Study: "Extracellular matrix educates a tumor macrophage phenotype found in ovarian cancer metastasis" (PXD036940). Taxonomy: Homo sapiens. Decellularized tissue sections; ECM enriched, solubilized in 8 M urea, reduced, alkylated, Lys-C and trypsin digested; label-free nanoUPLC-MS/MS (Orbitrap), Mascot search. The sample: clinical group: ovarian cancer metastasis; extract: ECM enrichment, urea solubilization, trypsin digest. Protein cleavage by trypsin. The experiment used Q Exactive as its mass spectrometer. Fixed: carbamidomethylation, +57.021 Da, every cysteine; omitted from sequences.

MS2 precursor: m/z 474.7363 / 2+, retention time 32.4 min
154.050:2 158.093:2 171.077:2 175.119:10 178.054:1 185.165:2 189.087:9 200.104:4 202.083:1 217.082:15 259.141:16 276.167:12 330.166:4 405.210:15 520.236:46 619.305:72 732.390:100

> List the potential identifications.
{"SELVN[Deamidated]ETR": "near certain"}

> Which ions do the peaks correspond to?
y1 = 175.119, y2 = 276.167, y3 = 405.210, y4 = 520.236, y5 = 619.305, y6 = 732.390, b2 = 217.082, b3 = 330.166, y1-NH3 = 158.093, y2-NH3 = 259.141, a2 = 189.087

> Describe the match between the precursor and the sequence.
The theoretical value, m/z 474.7353, yields a relative error of +2.2 ppm.